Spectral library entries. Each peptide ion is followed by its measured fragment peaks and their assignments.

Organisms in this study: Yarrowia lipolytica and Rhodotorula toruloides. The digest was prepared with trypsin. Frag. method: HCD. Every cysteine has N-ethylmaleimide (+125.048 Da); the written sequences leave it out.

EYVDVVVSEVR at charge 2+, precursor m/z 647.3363
110.071 | 1 / 111.282 | 2 / 136.075 | 7 [immonium Y] / 148.214 | 3 / 148.227 | 4 / 148.236 | 1 / 169.097 | 1 [internal-VS-H2O] / 171.148 | 1 [internal-VV-CO] / 173.127 | 1 / 175.118 | 6 [y1]
178.317 | 2 / 185.164 | 1 / 187.107 | 6 [internal-VS] / 199.144 | 2 [internal-VV] / 201.123 | 3 [internal-EV-CO] / 212.102 | 2 / 215.102 | 13 [internal-VD] / 220.097 | 1 / 229.117 | 2 [internal-EV] / 235.144 | 2
245.128 | 2 / 247.108 | 13 / 257.159 | 1 [y2-NH3] / 258.108 | 1 / 265.118 | 48 [a2] / 274.187 | 14 [y2] / 275.102 | 12 [b2-H2O] / 286.177 | 2 [internal-VVS] / 293.113 | 38 [b2] / 314.171 | 7 [internal-VDV]
316.162 | 2 / 341.147 | 1 / 344.146 | 2 / 346.175 | 7 / 347.164 | 1 / 357.250 | 1 / 367.222 | 5 / 374.171 | 14 [b3-H2O] / 378.165 | 4 [internal-YVD] / 383.154 | 1
392.182 | 6 [b3] / 403.230 | 5 [y3] / 413.239 | 2 [internal-VDVV] / 415.221 | 1 [internal-VVSE] / 443.199 | 5 / 446.227 | 2 / 452.757 | 1 / 461.203 | 3 / 465.779 | 2 / 466.194 | 5
473.243 | 1 / 477.230 | 1 / 489.198 | 36 [b4-H2O] / 490.262 | 33 [y4] / 507.209 | 14 [b4] / 508.221 | 1 / 533.284 | 1 / 535.753 | 1 / 539.917 | 2 / 542.270 | 1
543.259 | 2 / 560.271 | 9 / 561.265 | 2 / 562.933 | 1 / 578.284 | 4 [a5] / 588.266 | 16 [b5-H2O] / 589.330 | 68 [y5] / 592.290 | 1 / 606.278 | 11 [b5] / 629.329 | 1
636.377 | 1 / 641.329 | 2 / 677.343 | 2 / 687.332 | 5 [b6-H2O] / 688.399 | 100 [y6] / 688.537 | 2 / 700.337 | 2 / 702.340 | 5 / 705.346 | 6 [b6] / 733.436 | 15
767.860 | 2 / 785.458 | 1 / 787.467 | 29 [y7] / 804.479 | 2 / 809.374 | 2 / 830.879 | 1 / 834.399 | 2 / 843.888 | 2 / 852.897 | 3 / 861.891 | 1
902.493 | 90 [y8] / 905.507 | 4 / 937.456 | 2 / 966.493 | 2 / 1001.561 | 56 [y9] / 1082.512 | 1 / 1164.621 | 2 [y10]
Probability correct: 99%

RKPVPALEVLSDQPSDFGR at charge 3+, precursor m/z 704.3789
110.071 | 7 / 120.080 | 5 [immonium F] / 126.145 | 4 / 129.100 | 5 / 132.631 | 4 / 136.075 | 9 / 147.112 | 5 / 169.096 | 10 [internal-PA] / 174.768 | 5 / 175.116 | 5 [y1]
175.879 | 4 / 178.321 | 26 / 187.107 | 6 / 213.162 | 6 [internal-VL] / 215.138 | 7 / 216.998 | 5 / 257.123 | 7 / 278.148 | 36 / 339.662 | 11 [y6++] / 346.175 | 7
379.205 | 27 [y3] / 411.223 | 9 [internal-PALE] / 427.232 | 7 / 427.289 | 13 / 446.273 | 55 [b8++] / 481.324 | 15 [b4] / 481.811 | 14 / 489.226 | 7 / 494.237 | 9 [y4] / 495.807 | 86 [b9++]
502.818 | 6 / 515.236 | 6 / 539.326 | 6 / 552.350 | 37 [b10++] / 561.258 | 7 [y10++] / 591.261 | 6 / 595.866 | 14 [b11++] / 605.274 | 9 / 653.378 | 16 [b12++] / 661.892 | 14
676.349 | 7 / 678.320 | 84 [y6] / 686.420 | 17 / 695.347 | 6 / 698.368 | 7 [p-H2O+++] / 708.397 | 8 [b13-H2O++] / 717.407 | 26 [b13++] / 762.498 | 7 [b7] / 789.351 | 11 [y7-NH3] / 806.377 | 22 [y7]
891.540 | 24 [b8] / 921.403 | 35 [y8] / 990.412 | 8 / 990.615 | 27 [b9] / 991.402 | 8 [y9-NH3] / 1008.437 | 100 [y9] / 1009.426 | 10 / 1103.725 | 7 / 1121.521 | 43 [y10] / 1220.569 | 10
1305.759 | 8 [b12]
Probability correct: 99%

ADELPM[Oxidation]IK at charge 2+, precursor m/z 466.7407
110.070 | 3 / 115.086 | 3 / 129.101 | 3 [y1-H2O] / 130.086 | 2 [y1-NH3] / 135.673 | 1 / 136.075 | 3 / 141.065 | 20 / 141.099 | 1 / 147.112 | 3 [y1] / 159.075 | 21 [a2]
175.119 | 2 / 178.321 | 3 / 181.096 | 1 / 187.053 | 2 / 187.070 | 39 [b2] / 197.127 | 4 / 215.137 | 4 [internal-EL-CO] / 217.079 | 3 / 225.122 | 2 [internal-EL-H2O] / 243.133 | 2 [internal-EL]
245.075 | 8 [internal-DE] / 245.095 | 6 [internal-PM[Oxidation]] / 252.646 | 6 [y4++] / 260.198 | 2 [y2] / 288.118 | 3 [a3] / 298.102 | 5 [b3-H2O] / 316.113 | 33 [b3] / 330.181 | 2 / 358.174 | 5 / 358.855 | 1
365.182 | 2 / 383.191 | 7 / 407.230 | 4 [y3] / 429.201 | 2 [b4] / 431.224 | 2 [y7++] / 440.285 | 22 [y4-CH4SO] / 457.724 | 2 / 486.278 | 2 / 504.284 | 100 [y4] / 553.372 | 4 [y5-CH4SO]
588.338 | 2 / 614.514 | 1 / 617.368 | 22 [y5] / 655.402 | 1 / 664.398 | 3 / 682.412 | 8 [y6-CH4SO] / 719.353 | 2 / 721.905 | 1 / 728.401 | 7 [y6-H2O] / 746.411 | 26 [y6]
797.435 | 2 [y7-CH4SO] / 861.439 | 10 [y7] / 892.325 | 2
Probability correct: 99%

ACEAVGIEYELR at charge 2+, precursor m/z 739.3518
111.432 | 4 / 112.729 | 4 / 116.520 | 4 / 120.080 | 13 / 127.086 | 6 / 129.101 | 8 / 135.000 | 4 / 168.516 | 5 / 173.061 | 5 / 178.311 | 17
178.330 | 11 / 179.057 | 4 / 194.167 | 5 / 217.132 | 15 / 222.630 | 5 / 229.117 | 7 / 233.164 | 14 / 245.128 | 19 / 253.093 | 10 / 261.158 | 8
272.106 | 15 [a2] / 288.202 | 6 [y2] / 300.100 | 21 [b2] / 315.434 | 5 / 316.164 | 25 / 341.222 | 6 / 404.191 | 10 / 416.742 | 6 / 429.142 | 25 [b3] / 444.260 | 7
500.178 | 13 [b4] / 576.260 | 24 / 636.340 | 8 / 636.847 | 16 / 637.848 | 26 / 675.331 | 22 / 709.351 | 21 [y5] / 730.353 | 12 [p-H2O++] / 774.399 | 15 / 822.431 | 9 [y6]
836.394 | 7 / 879.454 | 100 [y7] / 924.434 | 12 / 955.518 | 10 / 956.525 | 34 / 957.528 | 58 / 960.474 | 36 / 978.523 | 39 [y8] / 1027.562 | 8 / 1028.572 | 13
1029.560 | 21 / 1031.512 | 22 / 1049.556 | 15 [y9] / 1102.525 | 7 / 1166.649 | 8 / 1176.625 | 7 / 1178.606 | 18 [y10] / 1216.585 | 18 / 1224.703 | 14 / 1345.775 | 7
Probability correct: 99%

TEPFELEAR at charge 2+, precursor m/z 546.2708
120.080 | 2 [immonium F] / 140.070 | 5 / 168.065 | 4 / 170.045 | 2 / 175.119 | 2 [y1] / 178.311 | 1 / 185.092 | 4 / 203.102 | 34 [a2] / 217.133 | 16 [internal-PF-CO] / 231.097 | 22 [b2]
245.128 | 10 [internal-PF] / 246.156 | 9 [y2] / 277.118 | 1 [internal-FE] / 303.177 | 1 / 312.137 | 2 / 374.171 | 6 [internal-EPF] / 375.199 | 4 [y3] / 422.219 | 2 [y7-H2O++] / 431.227 | 100 [y7++] / 487.255 | 2 [internal-PFEL]
488.282 | 11 [y4] / 528.265 | 1 / 537.265 | 2 [p-H2O++] / 599.312 | 2 [y5-H2O] / 616.298 | 2 [internal-PFELE] / 617.325 | 29 [y5] / 764.392 | 28 [y6] / 779.374 | 2 / 844.417 | 1 [y7-NH3] / 861.444 | 81 [y7]
Probability correct: 99%